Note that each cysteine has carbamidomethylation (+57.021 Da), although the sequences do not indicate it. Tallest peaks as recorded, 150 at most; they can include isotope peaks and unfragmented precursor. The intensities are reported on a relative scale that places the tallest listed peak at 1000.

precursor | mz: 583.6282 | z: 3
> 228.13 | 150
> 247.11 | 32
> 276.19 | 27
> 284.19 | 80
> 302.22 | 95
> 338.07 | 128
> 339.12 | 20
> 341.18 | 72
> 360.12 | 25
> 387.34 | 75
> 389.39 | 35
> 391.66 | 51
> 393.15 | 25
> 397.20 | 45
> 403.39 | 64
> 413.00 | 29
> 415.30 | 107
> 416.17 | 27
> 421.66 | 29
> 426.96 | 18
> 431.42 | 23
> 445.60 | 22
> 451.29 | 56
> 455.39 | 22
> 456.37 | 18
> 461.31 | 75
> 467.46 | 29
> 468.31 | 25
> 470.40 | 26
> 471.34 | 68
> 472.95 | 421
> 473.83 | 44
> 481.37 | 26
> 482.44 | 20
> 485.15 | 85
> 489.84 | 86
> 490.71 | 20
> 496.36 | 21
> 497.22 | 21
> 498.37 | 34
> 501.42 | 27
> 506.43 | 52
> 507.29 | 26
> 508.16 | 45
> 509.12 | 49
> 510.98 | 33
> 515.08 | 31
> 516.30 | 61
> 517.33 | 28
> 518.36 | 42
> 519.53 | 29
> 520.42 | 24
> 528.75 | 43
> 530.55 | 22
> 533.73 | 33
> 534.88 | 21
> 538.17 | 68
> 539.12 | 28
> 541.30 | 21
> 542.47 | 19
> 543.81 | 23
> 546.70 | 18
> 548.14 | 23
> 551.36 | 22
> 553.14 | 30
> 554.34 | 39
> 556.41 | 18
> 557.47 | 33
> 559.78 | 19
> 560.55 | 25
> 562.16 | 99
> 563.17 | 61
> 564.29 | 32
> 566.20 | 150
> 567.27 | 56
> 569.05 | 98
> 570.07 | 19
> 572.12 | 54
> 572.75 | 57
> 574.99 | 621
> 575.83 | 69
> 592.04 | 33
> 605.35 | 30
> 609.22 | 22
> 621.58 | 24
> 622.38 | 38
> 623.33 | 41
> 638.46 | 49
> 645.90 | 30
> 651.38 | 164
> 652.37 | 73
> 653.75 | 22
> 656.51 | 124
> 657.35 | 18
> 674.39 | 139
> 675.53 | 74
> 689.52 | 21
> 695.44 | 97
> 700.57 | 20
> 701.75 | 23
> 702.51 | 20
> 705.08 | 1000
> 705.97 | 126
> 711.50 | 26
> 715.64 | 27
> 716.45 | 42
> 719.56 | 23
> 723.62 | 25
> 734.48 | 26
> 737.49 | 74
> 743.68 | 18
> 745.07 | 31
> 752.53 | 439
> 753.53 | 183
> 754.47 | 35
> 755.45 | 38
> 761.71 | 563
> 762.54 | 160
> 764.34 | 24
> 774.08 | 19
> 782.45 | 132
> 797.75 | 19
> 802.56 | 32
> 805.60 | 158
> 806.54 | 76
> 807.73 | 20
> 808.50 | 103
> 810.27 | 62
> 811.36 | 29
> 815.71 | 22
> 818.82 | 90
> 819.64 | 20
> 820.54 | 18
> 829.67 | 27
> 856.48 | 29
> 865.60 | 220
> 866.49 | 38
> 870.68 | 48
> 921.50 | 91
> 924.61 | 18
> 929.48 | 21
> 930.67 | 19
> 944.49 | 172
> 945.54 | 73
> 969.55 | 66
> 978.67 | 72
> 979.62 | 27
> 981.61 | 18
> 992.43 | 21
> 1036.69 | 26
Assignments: 276.19 [y2 +EK], 944.49 [y8], 472.95 [y8++], 506.43 [b5], 302.22 [b6++ +P], 674.39 [b7 +A], 338.07 [b7++], 805.60 [b8 +M], 566.20 [b11++ +PND], 656.51 [b7-H2O], 657.35 [b7-H2O isotope], 675.53 [b7 isotope], 945.54 [y8 isotope]
Call: HLAALPAMPNDNLDEK, probability 95%
Calculated monoisotopic mass: 1747.8563 Da; Precursor mass error: +3.7 ppm; Share of listed intensity explained: 16%; Source protein: Deferrochelatase (efeB, P39597); Position in protein: 165-180; Taxon: Bacillus subtilis; Stretches of unproven order: H1-L5, P9-D11, N12-D14, E15-K16

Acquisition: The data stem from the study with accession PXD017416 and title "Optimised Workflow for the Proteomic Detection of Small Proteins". Sample origin: Bacillus subtilis subsp. subtilis str. 168. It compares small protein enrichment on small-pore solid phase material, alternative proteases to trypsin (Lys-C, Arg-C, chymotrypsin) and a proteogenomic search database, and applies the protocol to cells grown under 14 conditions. Recorded for this sample: strain: 168 trp+; material: cells; extract: trypsin digest; method: LTQ Orbitrap Elite, CID. The peptides come from proteins digested with trypsin. The fragments were produced by CID. Low-resolution MS/MS; allow 0.5 m/z on fragment masses.